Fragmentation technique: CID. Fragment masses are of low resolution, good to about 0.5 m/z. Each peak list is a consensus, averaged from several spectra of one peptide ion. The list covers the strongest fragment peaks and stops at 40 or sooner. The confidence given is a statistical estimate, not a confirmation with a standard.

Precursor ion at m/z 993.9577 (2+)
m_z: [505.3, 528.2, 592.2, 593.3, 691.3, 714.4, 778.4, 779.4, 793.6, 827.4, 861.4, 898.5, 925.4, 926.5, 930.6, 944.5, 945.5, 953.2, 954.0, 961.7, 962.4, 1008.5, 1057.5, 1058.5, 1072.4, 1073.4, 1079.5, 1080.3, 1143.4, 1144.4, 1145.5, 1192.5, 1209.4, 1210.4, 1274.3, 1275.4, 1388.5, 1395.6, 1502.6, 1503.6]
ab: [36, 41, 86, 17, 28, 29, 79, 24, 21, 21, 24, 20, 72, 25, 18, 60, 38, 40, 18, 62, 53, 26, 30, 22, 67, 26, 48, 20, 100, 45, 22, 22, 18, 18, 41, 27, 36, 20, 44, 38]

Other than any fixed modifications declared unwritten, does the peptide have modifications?
Yes, it has oxidation on M10 and oxidation on M18.

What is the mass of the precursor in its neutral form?
With 1.00728 as the proton mass, (m/z − 1.00728) × 2 = 1985.901 Da.

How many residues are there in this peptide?
A total of 19 residues.

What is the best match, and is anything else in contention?
- GISNLNNMAM(ox)FSVSGPGM(ox)K [0.99]

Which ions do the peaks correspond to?
y5 at 505.3 | y6 at 592.2 | y6 isotope at 593.3 | y7 at 691.3 | y8 at 778.4 | y8 isotope at 779.4 | b8-NH3 at 827.4 | y9 at 925.4 | y9 isotope at 926.5 | y10 at 1072.4 | y10 isotope at 1073.4 | y11 at 1143.4 | y11 isotope at 1144.4 | b11-NH3 at 1192.5 | b11 at 1209.4 | y13 at 1388.5 | b13 at 1395.6 | y14 at 1502.6 | y14 isotope at 1503.6